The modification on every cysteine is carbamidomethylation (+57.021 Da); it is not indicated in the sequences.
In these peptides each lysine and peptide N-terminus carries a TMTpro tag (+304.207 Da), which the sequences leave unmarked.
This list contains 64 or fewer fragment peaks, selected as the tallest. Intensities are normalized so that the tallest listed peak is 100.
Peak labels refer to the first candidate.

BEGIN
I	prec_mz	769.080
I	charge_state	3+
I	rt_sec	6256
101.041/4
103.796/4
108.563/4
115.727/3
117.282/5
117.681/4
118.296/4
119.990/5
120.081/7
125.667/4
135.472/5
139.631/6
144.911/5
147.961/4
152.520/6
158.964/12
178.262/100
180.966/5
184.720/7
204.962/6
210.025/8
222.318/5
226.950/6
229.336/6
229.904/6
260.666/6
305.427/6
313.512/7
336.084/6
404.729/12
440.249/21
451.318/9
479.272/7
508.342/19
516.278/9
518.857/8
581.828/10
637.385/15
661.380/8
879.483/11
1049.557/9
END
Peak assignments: {"451.318": "y1", "508.342": "y2", "637.385": "y3", "661.380": "b3", "879.483": "b5", "1049.557": "b7-H2O", "120.081": "F immonium"}
Leading candidate: LQDFASTIEVMEEGK
Confidence in the match: 0.90
Modifications: only the fixed ones
Calculated mass: 2304.2168 Da
Bonds covered: 5 of 14
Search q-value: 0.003
Protein's organism: Mus musculus
Stretches of unproven order: L1-D3, F4-A5, S6-E12

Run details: Source species: Mus musculus. Conditions of this sample: material: heart. Protease: trypsin. The peptide ions were fragmented by HCD; the mass spectrometer was Orbitrap Fusion Lumos.